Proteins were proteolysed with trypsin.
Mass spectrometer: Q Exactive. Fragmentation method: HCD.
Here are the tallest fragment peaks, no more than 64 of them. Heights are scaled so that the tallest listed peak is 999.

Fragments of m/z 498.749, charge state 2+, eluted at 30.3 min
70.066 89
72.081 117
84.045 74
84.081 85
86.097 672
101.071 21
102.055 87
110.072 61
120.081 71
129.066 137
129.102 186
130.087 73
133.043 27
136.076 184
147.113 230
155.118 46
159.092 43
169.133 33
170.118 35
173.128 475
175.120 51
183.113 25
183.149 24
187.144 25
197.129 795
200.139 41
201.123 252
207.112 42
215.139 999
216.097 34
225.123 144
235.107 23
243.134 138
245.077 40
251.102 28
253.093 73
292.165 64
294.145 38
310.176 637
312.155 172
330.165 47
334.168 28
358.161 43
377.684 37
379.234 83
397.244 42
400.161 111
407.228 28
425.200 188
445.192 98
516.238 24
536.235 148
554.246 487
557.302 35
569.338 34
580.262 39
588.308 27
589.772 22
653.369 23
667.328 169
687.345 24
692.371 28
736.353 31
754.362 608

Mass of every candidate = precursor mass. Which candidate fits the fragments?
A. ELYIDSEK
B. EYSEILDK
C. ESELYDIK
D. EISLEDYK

D (EISLEDYK). The matched b and y ions number 4 for A, 1 for B, 1 for C and 10 for D.

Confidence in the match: almost certain, 99%
Interpreted peaks: 84.045: imm E-H2O, 84.081: imm K-NH3, 86.097: imm L/I, 102.055: a1, 129.102: y1-H2O, 130.087: y1-NH3, 136.076: imm Y, 147.113: y1, 173.128: int(IS-CO), 183.113: int(IS-H2O), 201.123: int(IS), 215.139: a2, 225.123: b2-H2O, 243.134: b2, 245.077: int(ED), 292.165: y2-H2O, 310.176: y2, 312.155: b3-H2O, 330.165: b3, 334.168: y5++, 358.161: int(LED), 377.684: y6++, 425.200: y3, 445.192: int(SLED), 536.235: y4-H2O, 554.246: y4, 667.328: y5, 736.353: y6-H2O, 754.362: y6